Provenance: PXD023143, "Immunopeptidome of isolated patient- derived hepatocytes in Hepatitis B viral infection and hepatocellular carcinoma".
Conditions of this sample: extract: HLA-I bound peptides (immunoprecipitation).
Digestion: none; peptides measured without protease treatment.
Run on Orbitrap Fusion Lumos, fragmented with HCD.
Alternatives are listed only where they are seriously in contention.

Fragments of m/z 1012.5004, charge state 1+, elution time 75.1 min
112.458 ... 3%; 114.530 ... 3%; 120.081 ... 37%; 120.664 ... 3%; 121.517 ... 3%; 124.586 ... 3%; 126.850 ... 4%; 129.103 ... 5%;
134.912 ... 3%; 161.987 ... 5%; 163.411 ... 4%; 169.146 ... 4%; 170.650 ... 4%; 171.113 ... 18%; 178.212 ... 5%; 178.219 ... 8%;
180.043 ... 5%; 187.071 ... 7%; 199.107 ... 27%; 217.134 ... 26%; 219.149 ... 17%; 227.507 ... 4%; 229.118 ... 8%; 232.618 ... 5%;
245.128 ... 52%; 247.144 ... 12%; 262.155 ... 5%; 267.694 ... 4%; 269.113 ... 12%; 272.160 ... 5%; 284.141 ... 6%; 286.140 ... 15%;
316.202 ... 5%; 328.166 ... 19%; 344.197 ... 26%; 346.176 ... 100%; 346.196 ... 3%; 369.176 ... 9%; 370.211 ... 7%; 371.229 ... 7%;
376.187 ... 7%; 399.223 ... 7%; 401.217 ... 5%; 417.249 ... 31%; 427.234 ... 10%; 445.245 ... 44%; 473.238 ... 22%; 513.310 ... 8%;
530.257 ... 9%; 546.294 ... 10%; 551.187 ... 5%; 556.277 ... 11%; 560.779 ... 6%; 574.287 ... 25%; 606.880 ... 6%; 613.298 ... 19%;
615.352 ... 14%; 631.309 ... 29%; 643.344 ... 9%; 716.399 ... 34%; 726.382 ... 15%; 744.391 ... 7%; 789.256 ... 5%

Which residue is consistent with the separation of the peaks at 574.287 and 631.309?
The observed gap, 57.022, agrees with the residue mass of glycine (G), 57.021.

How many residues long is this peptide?
A total of 9 residues.

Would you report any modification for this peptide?
No, there is none to report.

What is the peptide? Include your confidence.
  TPFVEGLSY, 0.99

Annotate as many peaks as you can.
269.113 y2, 199.107 b2, 346.176 b3, 445.245 b4, 574.287 b5, 631.309 b6, 744.391 b7, 427.234 b4-H2O, 556.277 b5-H2O, 613.298 b6-H2O, 726.382 b7-H2O, 171.113 a2, 417.249 a4, 546.294 a5, 716.399 a7, 187.071 int. EG, 217.134 int. PF-CO, 219.149 int. FV-CO, 229.118 int. VE, 245.128 int. PF, 247.144 int. FV, 286.140 int. VEG, 344.197 int. PFV, 376.187 int. FVE, 399.223 int. VEGL, 473.238 int. PFVE, 530.257 int. PFVEG, 643.344 int. PFVEGL, 120.081 immonium F

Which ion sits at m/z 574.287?
Ion b5 is the peak at m/z 574.287: the first 5 residues (TPFVE), charge 1+.

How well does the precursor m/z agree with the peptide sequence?
The calculated m/z is 1012.4986, so the error is +1.8 ppm.